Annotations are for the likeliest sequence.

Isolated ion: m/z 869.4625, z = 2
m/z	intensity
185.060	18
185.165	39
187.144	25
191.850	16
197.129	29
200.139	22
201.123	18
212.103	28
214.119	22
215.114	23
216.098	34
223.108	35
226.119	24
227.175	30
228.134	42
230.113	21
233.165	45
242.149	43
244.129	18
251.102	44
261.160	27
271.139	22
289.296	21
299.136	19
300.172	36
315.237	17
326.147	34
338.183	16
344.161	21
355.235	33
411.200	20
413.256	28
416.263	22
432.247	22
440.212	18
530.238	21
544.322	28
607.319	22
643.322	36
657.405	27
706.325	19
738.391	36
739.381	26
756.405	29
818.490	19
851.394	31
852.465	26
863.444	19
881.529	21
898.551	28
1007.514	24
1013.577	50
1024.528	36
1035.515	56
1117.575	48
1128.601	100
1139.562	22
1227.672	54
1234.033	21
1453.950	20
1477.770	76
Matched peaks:
ion	m/z
a2	233.165
b2	261.160
int. QLL	355.235
y3	416.263
y4	544.322
y5	657.405
y12^2	739.381
y7-NH3	881.529
y7	898.551
y8	1013.577
y9	1128.601
y10	1227.672
y12	1477.770
Peptide: FISYVDDQLLQIQR
ID confidence: confident, 99%
Modified residues: none | Elemental formula: C79H124N20O24 | Calculated monoisotopic mass: 1736.9097 Da | Mass error: +0.4 ppm | Backbone bonds with an ion: 8 of 13 | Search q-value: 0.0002 | Species: Saccharomyces cerevisiae

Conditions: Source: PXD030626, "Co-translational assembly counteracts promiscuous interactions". The sample was obtained from Saccharomyces cerevisiae. Sample conditions: material: affinity pull-down eluate. The digest was prepared with trypsin. Run on Orbitrap Fusion Lumos. Where isotope peaks gave a fragment's charge, it was converted to its singly charged m/z.